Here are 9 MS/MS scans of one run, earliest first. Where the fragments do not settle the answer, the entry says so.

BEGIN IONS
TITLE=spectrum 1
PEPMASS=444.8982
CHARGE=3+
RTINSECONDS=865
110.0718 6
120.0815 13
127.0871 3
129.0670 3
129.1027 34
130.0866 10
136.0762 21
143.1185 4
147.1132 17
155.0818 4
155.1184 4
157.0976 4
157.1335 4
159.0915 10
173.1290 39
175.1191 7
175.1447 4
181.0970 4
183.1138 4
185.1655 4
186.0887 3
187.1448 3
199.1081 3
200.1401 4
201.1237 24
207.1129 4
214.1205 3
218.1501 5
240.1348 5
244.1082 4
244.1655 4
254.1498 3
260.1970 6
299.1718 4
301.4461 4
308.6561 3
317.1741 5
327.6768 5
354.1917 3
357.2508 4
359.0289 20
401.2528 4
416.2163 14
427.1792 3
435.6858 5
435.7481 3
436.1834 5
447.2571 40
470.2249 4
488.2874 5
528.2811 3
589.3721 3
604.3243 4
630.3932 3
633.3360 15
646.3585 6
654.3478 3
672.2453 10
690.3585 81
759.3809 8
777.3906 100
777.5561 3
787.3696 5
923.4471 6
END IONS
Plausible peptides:
1. VGPGVTDYKPGDK | high
Modified residues: none
Taxon: Danio rerio
Ions assigned: 129.1027 [a2] | 130.0866 [y1-NH3] | 136.0762 [Y immonium] | 147.1132 [y1] | 157.0976 [b2] | 254.1498 [b3] | 354.1917 [y6^2] | 416.2163 [y4] | 470.2249 [int(PGVTD)] | 690.3585 [y6-NH3] | 923.4471 [y8]

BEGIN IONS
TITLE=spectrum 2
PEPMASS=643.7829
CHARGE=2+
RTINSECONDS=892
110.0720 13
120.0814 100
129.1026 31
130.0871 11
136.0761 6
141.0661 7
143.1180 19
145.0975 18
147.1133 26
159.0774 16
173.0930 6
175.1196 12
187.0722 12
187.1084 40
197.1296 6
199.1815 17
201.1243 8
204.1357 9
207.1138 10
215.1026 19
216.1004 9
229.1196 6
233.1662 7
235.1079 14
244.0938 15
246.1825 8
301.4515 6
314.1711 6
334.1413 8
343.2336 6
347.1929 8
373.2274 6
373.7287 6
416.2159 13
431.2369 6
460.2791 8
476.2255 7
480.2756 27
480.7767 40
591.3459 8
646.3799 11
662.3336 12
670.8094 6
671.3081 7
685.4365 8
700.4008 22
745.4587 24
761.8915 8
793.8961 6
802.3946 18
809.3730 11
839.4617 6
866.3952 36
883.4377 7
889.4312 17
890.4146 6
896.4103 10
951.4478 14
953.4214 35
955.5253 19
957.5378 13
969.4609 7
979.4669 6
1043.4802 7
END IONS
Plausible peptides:
1. ADFSGM[+15.9949]TEE[+57.0215]VK | low
2. ADFSGM[+15.9949]TE[+57.0215]EVK | very low
The fragments leave the site open.
Ions assigned for the first candidate: 120.0814 [F immonium] | 129.1026 [y1-H2O] | 130.0871 [y1-NH3] | 147.1133 [y1] | 159.0774 [a2] | 187.0722 [b2] | 246.1825 [y2] | 334.1413 [b3] | 662.3336 [y5] | 802.3946 [y7-CH4SO] | 809.3730 [y6] | 866.3952 [y7] | 889.4312 [y8-CH4SO] | 953.4214 [y8]

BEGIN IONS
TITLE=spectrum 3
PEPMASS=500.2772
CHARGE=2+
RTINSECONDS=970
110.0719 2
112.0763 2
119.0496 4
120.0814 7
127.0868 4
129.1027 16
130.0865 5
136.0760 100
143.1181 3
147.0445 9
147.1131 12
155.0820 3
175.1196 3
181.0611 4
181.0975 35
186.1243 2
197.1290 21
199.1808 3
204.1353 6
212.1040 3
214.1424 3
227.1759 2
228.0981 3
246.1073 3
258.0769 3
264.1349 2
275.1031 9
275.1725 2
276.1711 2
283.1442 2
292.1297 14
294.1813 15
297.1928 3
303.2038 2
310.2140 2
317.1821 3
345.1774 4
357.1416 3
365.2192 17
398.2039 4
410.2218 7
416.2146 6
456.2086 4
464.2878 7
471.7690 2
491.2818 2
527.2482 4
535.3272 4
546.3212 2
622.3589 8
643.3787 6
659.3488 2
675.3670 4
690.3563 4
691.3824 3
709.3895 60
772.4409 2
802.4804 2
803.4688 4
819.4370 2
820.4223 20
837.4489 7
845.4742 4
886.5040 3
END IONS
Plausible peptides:
1. GPGLESGVVGK | fairly high
Modified residues: none
Taxon: Danio rerio
Ions assigned: 127.0868 [a2] | 129.1027 [y1-H2O] | 130.0865 [y1-NH3] | 147.1131 [y1] | 155.0820 [b2] | 186.1243 [y2-H2O] | 204.1353 [y2] | 212.1040 [b3] | 303.2038 [y3] | 471.7690 [y10^2] | 546.3212 [y6] | 675.3670 [y7] | 845.4742 [y9]

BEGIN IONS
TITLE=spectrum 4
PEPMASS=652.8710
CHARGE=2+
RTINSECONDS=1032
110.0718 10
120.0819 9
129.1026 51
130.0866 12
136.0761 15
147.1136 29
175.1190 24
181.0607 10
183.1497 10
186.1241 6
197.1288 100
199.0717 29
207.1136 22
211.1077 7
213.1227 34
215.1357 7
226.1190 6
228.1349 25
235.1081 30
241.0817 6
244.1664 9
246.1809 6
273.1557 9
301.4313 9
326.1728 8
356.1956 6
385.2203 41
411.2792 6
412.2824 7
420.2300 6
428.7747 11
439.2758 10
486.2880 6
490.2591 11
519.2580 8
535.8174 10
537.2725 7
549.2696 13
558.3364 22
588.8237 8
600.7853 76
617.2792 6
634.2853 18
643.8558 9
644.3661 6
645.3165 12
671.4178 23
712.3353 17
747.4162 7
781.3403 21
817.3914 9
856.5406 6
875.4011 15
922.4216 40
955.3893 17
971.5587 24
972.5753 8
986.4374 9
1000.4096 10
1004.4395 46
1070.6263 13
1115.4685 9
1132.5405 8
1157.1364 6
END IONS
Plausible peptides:
1. SFVDK[+57.0215]ISARPK | medium
Ions assigned: 120.0819 [F immonium] | 129.1026 [y1-H2O] | 130.0866 [y1-NH3] | 147.1136 [y1] | 207.1136 [a2] | 235.1081 [b2] | 244.1664 [y2] | 428.7747 [y7^2] | 486.2880 [y8^2] | 535.8174 [y9^2] | 558.3364 [y5] | 643.8558 [prec-H2O^2] | 644.3661 [prec-NH3^2] | 671.4178 [y6] | 747.4162 [b6] | 856.5406 [y7] | 971.5587 [y8] | 1070.6263 [y9]

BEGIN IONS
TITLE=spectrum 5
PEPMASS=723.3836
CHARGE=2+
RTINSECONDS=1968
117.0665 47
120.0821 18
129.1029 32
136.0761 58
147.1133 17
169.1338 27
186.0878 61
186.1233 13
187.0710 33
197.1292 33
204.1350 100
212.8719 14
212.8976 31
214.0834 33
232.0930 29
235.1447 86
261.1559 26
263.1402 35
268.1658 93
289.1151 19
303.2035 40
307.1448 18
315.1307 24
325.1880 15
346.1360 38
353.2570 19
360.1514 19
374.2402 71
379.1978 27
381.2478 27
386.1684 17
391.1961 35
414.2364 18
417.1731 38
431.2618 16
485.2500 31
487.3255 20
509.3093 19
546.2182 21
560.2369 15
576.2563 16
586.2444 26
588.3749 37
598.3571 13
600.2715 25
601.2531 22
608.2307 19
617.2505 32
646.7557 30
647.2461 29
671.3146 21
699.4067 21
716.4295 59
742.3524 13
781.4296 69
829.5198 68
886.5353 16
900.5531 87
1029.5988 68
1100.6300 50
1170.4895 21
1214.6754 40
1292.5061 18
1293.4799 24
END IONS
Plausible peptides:
1. [+57.0215]-SSNAEAIQTIAVGK | medium
Ions assigned: 117.0665 [a1] | 129.1029 [y1-H2O] | 147.1133 [y1] | 186.0878 [int(NA)] | 186.1233 [y2-H2O] | 204.1350 [y2] | 214.0834 [b2-H2O] | 232.0930 [b2] | 303.2035 [y3] | 315.1307 [int(NAE)] | 346.1360 [b3] | 374.2402 [y4] | 386.1684 [int(NAEA)] | 414.2364 [int(AIQT)] | 417.1731 [b4] | 487.3255 [y5] | 546.2182 [b5] | 588.3749 [y6] | 617.2505 [b6] | 699.4067 [y7-NH3] | 716.4295 [y7] | 829.5198 [y8] | 900.5531 [y9] | 1029.5988 [y10] | 1100.6300 [y11] | 1214.6754 [y12]

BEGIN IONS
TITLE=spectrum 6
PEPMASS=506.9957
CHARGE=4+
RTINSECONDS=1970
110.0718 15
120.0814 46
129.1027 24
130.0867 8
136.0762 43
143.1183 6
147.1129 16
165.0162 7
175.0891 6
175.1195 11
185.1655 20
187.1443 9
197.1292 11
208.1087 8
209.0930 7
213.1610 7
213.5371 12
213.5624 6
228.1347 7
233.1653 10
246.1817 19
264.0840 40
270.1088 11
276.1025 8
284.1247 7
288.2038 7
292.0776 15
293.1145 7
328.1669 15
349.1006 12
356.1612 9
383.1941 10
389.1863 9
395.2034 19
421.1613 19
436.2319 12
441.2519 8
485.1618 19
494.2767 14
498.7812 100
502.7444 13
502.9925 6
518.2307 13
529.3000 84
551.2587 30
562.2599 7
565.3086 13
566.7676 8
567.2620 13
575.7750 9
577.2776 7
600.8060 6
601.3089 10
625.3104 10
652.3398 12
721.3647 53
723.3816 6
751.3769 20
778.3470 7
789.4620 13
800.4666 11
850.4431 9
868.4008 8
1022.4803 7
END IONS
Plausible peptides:
1. QLVH[+57.0215]ELDQHQYC[+57.0215]ELR | very low
2. [+57.0215]-QLVHELDQHQYC[+57.0215]ELR | very low
3. QLVHELD[+57.0215]QHQYC[+57.0215]ELR | very low
4. QLVHE[+57.0215]LDQHQYC[+57.0215]ELR | very low
The fragments leave the site open.
Ions assigned for the first candidate: 110.0718 [H immonium] | 136.0762 [Y immonium] | 175.1195 [y1] | 288.2038 [y2] | 502.7444 [prec-NH3^4] | 502.9925 [prec-NH3^4+i] | 562.2599 [y12^3] | 567.2620 [y8^2] | 577.2776 [y4] | 868.4008 [y6]

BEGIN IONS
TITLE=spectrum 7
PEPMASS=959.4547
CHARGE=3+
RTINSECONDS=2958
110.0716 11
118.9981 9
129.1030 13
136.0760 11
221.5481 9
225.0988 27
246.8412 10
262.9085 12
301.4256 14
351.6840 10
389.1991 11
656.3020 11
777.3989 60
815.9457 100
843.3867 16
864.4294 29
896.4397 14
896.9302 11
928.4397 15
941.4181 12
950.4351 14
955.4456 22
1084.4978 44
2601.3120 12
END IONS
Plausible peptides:
1. SHTDTQTALEPVQSC[+57.0215]GWLSPPNHGQK as its M+1 isotope | low
Ions assigned: 110.0716 [H immonium] | 129.1030 [y1-H2O] | 225.0988 [b2] | 389.1991 [y7^2] | 777.3989 [y7] | 864.4294 [y8] | 896.4397 [y16^2] | 941.4181 [b17-NH3^2] | 955.4456 [b9] | 1084.4978 [b10]

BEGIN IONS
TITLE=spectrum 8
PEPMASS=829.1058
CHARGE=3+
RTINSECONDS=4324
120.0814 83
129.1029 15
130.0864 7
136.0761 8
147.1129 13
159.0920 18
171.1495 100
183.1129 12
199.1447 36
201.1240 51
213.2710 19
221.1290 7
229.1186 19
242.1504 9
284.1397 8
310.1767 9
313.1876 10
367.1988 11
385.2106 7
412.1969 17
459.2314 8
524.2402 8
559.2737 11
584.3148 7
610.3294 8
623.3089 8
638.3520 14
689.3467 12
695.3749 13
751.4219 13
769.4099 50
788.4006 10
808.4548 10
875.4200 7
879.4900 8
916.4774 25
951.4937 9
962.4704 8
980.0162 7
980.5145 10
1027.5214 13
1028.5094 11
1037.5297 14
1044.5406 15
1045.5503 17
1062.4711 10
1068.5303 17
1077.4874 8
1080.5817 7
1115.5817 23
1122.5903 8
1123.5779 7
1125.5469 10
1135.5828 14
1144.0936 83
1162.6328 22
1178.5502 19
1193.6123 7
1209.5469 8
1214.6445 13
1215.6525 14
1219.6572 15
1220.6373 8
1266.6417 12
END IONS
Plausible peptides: none found

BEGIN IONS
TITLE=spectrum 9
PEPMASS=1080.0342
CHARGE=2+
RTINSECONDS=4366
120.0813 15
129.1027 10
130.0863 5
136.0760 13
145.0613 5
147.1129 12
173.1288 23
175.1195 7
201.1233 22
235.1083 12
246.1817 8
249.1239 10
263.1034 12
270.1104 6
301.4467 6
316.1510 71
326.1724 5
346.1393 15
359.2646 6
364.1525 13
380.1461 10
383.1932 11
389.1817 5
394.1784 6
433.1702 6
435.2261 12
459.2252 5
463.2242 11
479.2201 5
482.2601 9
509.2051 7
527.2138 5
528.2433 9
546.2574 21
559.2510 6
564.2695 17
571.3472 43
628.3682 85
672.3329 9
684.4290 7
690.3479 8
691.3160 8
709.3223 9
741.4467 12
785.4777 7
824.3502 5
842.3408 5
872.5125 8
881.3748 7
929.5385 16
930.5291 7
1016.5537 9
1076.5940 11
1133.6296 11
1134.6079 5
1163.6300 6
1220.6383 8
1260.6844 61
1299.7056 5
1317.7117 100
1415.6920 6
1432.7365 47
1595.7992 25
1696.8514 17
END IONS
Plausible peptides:
1. SLDFTYD[+57.0215]PSGFSTLPDLVK | very low
2. SLDFTYDPSGFSTLPD[+57.0215]LVK | very low
The fragments leave the site open.
Ions assigned for the first candidate: 120.0813 [F immonium] | 129.1027 [y1-H2O] | 130.0863 [y1-NH3] | 136.0760 [Y immonium] | 145.0613 [int(SG)] | 147.1129 [y1] | 173.1288 [a2] | 201.1233 [b2] | 235.1083 [int(FS)] | 246.1817 [y2] | 249.1239 [int(FT)] | 263.1034 [int(DF)] | 270.1104 [int(D[+57.0215]P)] | 316.1510 [b3] | 326.1724 [int(LPD)] | 346.1393 [int(DFT-H2O)] | 359.2646 [y3] | 364.1525 [int(DFT)] | 389.1817 [int(PSGF)] | 433.1702 [int(YD[+57.0215]P)] | 435.2261 [a4] | 463.2242 [b4] | 527.2138 [int(DFTY)] | 546.2574 [b5-H2O] | 564.2695 [b5] | 571.3472 [y5] | 684.4290 [y6] | 709.3223 [b6-H2O] | 785.4777 [y7] | 872.5125 [y8] | 881.3748 [b7-H2O] | 1076.5940 [y10] | 1163.6300 [y11] | 1260.6844 [y12] | 1415.6920 [y13-NH3] | 1432.7365 [y13] | 1595.7992 [y14] | 1696.8514 [y15]

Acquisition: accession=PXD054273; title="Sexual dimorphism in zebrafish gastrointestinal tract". Biological source: Danio rerio. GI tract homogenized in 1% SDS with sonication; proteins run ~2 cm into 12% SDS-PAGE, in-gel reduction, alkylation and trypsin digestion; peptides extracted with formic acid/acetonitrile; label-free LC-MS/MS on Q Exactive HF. Sample conditions: material: gastrointestinal tract. Cleaved with trypsin. These are HCD spectra acquired on Q Exactive HF.